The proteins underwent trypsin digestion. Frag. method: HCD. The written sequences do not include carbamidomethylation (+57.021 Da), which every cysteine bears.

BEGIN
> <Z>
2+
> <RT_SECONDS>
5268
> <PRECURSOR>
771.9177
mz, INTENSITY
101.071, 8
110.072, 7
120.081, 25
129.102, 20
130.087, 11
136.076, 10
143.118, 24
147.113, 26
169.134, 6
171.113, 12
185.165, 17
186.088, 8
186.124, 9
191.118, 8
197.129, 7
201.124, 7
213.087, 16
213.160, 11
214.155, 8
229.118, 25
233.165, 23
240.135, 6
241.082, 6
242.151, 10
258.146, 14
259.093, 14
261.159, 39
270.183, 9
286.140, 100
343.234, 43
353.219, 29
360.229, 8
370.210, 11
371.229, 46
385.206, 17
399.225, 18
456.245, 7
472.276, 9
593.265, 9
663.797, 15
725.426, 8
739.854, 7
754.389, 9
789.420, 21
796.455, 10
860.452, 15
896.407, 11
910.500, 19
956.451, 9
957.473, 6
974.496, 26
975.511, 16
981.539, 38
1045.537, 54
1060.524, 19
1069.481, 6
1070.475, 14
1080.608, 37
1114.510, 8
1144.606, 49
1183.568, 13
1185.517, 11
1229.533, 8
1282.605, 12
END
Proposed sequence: LDGIVANAGM(ox)LEPVK
How sure: 0.99
Alternative assignments: none in contention
Modified residues: oxidation on M10 | Monoisotopic mass: 1541.8123 Da | Mass error: +5.5 ppm | Explained intensity: 56% | Cleavages seen: 10 of 14 | Neutral mass: 1541.821 Da | Residues the ladder does not order: L1-D2, G9-L11, P13-V14
Identified fragments: {"y1": 147.11, "y3": 343.23, "y4": 472.28, "y7": 789.42, "y8": 860.45, "y9": 974.50, "y10": 1045.54, "y11": 1144.61, "b2": 229.12, "b3": 286.14, "b4": 399.23, "y1-H2O": 129.10, "y1-NH3": 130.09, "y8-CH4SO": 796.46, "y9-CH4SO": 910.50, "y9-NH3": 957.47, "y10-CH4SO": 981.54, "y11-CH4SO": 1080.61, "b12-NH3": 1183.57, "a2": 201.12, "a3": 258.15, "a4": 371.23, "internal-GIV": 270.18, "internal-DGIV": 385.21}